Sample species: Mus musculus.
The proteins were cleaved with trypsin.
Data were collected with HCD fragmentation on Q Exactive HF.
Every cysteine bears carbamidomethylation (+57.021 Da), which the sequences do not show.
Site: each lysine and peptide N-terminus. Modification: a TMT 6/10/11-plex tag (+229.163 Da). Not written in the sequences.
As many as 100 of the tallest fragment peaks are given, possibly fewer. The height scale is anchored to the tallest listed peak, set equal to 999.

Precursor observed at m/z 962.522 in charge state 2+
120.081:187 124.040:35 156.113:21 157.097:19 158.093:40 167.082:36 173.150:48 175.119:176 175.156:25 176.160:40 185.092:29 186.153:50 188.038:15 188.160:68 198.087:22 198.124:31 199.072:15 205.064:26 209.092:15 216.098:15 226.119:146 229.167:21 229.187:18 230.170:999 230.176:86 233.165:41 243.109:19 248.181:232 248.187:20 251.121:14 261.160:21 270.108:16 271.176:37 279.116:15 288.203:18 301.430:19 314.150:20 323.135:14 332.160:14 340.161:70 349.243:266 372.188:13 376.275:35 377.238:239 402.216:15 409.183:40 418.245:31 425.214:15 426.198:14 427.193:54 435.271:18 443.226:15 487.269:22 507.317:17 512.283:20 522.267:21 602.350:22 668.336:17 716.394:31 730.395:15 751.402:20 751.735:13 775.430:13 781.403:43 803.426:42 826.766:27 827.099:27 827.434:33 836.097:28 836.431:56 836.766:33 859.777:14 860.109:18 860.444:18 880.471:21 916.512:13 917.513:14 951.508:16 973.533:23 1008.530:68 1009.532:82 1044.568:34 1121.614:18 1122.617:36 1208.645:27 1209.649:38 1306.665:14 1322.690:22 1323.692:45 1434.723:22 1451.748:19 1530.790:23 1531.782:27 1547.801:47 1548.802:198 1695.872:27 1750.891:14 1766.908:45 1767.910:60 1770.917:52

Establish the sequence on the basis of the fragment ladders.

A neutral mass of 1923.029 Da follows from the precursor at m/z 962.522 with charge 2+.

With water plus a proton (19.018) as the starting point, the y ladder from the C-terminus reads:
y1 175.119: +156.101 = R
y2 288.203: +113.084 = L/I
y3 435.271: +147.068 = F
y? 781.403: +346.132 = an unresolved gap
y? 880.471: +99.068 = V
y? 951.508: +71.037 = A
y? 1008.530: +57.022 = G
y? 1121.614: +113.084 = L/I
y? 1208.645: +87.031 = S
y? 1322.690: +114.045 = N
y? 1547.801: +225.111 = a gap that fits P + Q (order open)
From the last y ion up to MH+: 376.24 = F with the terminal +229.16

b fragments, read from the N-terminus, starting with one proton (1.007):
b1 377.238: +376.231 = F with the terminal +229.16
b3 602.350: +225.112 = a gap that fits P + Q (order open)
b4 716.394: +114.044 = N
b5 803.426: +87.032 = S
b6 916.512: +113.086 = L/I
b7 973.533: +57.021 = G
b8 1044.568: +71.035 = A

Putting the steps together: F<gap 225.112>NSLGAV<gap 346.132>FLR. This is not a full sequence. Any L could be I.

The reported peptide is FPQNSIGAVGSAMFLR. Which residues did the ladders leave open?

PQ weighs 225.111, for the gap of 225.112.
GSAM weighs 346.131, for the gap of 346.132.
Its calculated mass is 1923.024 Da, and the precursor gives 1923.029.

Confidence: very strong, 99%
Peaks accounted for: 120.081 -> imm(F), 158.093 -> y1-NH3, 175.119 -> y1, 198.087 -> internal-GSA-H2O, 216.098 -> internal-GSA, 230.170 -> tag ion, 271.176 -> y2-NH3, 288.203 -> y2, 340.161 -> internal-PQN, 349.243 -> a1, 372.188 -> internal-NSIG, 377.238 -> b1, 418.245 -> y3-NH3, 427.193 -> internal-PQNS, 435.271 -> y3, 443.226 -> internal-QNSI, 602.350 -> b3, 716.394 -> b4, 775.430 -> a5, 781.403 -> y7, 803.426 -> b5, 880.471 -> y8, 916.512 -> b6, 917.513 -> b6 13C, 951.508 -> y9, 973.533 -> b7, 1008.530 -> y10, 1009.532 -> y10 13C, 1044.568 -> b8, 1121.614 -> y11, 1208.645 -> y12, 1209.649 -> y12 13C, 1322.690 -> y13, 1547.801 -> y15